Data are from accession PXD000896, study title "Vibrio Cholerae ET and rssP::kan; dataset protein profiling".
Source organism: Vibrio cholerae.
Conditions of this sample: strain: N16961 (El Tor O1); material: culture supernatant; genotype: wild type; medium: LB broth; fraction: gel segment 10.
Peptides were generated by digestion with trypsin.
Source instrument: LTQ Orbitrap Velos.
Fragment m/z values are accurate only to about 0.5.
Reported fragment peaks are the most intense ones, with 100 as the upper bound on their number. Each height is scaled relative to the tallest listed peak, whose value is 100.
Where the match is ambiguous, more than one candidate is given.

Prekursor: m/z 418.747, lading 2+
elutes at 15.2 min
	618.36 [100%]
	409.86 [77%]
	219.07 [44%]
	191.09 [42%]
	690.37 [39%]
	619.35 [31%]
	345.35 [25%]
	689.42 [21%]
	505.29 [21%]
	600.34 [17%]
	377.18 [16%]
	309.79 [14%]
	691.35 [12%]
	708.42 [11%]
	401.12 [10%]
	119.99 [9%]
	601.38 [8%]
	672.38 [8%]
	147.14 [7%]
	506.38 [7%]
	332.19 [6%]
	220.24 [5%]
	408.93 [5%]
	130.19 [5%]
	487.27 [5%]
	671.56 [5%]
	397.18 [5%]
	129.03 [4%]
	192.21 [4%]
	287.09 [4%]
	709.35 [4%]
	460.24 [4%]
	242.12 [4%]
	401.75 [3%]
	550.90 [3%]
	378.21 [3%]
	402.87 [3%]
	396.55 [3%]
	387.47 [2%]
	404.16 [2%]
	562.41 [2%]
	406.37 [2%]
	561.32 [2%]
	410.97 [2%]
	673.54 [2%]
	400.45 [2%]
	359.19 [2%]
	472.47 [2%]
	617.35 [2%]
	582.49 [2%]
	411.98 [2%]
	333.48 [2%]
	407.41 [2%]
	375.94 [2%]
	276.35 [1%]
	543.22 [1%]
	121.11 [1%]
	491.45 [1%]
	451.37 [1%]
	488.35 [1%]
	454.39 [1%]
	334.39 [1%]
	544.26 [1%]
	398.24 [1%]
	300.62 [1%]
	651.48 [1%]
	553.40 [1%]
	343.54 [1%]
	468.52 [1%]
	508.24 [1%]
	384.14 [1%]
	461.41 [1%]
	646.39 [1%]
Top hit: FALKTEK - almost certain, 99%
Chemical formula: C39H65N9O11
Intensity explained: 77%
Backbone bonds with an ion: 6 of 6
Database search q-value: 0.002
Measured neutral mass: 835.479 Da
Residues the ladder does not order: none
Assigned peaks: 147.14 = y1 +K, 377.18 = y3 +TE, 505.29 = y4 +K, 618.36 = y5 +L, 309.79 = y5++, 689.42 = y6 +A, 345.35 = y6++, 219.07 = b2 +FA, 332.19 = b3 +L, 460.24 = b4 +K, 561.32 = b5 +T, 690.37 = b6 +E, 129.03 = y1-H2O, 487.27 = y4-H2O, 600.34 = y5-H2O, 191.09 = a2, 409.86 = prec-H2O++, 378.21 = y3 isotope, 461.41 = b4 isotope, 488.35 = y4-H2O isotope, 506.38 = y4 isotope, 619.35 = y5 isotope, 691.35 = b6 isotope